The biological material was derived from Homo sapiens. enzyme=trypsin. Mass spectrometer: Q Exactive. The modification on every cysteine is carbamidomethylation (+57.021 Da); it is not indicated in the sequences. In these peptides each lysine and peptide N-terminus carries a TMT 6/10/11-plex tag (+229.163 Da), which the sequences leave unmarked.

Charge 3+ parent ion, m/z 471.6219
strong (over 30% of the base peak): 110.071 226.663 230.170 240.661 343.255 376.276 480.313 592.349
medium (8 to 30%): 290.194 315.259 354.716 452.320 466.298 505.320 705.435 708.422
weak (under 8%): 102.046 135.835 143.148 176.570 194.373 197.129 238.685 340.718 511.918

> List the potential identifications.
1. IHVELSEK (0.99)

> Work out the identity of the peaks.
110.071 = imm(H) | 230.170 = whole tag | 240.661 = b2^2 | 290.194 = b3^2 | 315.259 = a1 | 343.255 = b1 | 354.716 = b4^2 | 376.276 = y1 | 452.320 = a2 | 480.313 = b2 | 505.320 = y2 | 592.349 = y3 | 705.435 = y4 | 708.422 = b4